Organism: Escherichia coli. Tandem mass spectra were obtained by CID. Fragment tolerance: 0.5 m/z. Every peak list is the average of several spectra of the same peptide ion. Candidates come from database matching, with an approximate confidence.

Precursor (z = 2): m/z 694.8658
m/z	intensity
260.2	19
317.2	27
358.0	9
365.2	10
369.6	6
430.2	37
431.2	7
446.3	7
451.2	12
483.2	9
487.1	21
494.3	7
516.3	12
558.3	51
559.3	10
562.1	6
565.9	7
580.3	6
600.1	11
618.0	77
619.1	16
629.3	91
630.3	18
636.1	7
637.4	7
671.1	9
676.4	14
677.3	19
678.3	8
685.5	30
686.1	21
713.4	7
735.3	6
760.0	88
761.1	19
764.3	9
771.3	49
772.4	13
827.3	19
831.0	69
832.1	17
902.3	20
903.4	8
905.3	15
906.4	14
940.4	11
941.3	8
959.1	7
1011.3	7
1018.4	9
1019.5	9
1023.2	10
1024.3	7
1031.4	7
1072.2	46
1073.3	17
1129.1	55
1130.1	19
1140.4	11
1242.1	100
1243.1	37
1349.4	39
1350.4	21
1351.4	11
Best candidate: Q(pyro)FVEMAAAQLGIK - high
Mods: cyclisation to pyroglutamate on Q1 | Elemental formula: C63H101N15O18S | Matched intensity: 57% | Bond coverage: 9 of 12 | From protein: GDP-mannose 4,6-dehydratase (gmd, P0AC88) | Residues: 261-273 | Organism: Escherichia coli | Residues the ladder does not order: Q1-F2, I12-K13
Annotation: 260.2 = y2 | 317.2 = y3 | 358.0 = b3 | 430.2 = y4 | 431.2 = y4 iso1 | 487.1 = b4 | 516.3 = y10^2 | 558.3 = y5 | 559.3 = y5 iso1 | 565.9 = y11^2 | 600.1 = b5-H2O | 618.0 = b5 | 619.1 = b5 iso1 | 629.3 = y6 | 630.3 = y6 iso1 | 671.1 = b6-H2O | 760.0 = b7 | 761.1 = b7 iso1 | 771.3 = y8 | 772.4 = y8 iso1 | 831.0 = b8 | 832.1 = b8 iso1 | 902.3 = y9 | 903.4 = y9 iso1 | 959.1 = b9 | 1031.4 = y10 | 1072.2 = b10 | 1073.3 = b10 iso1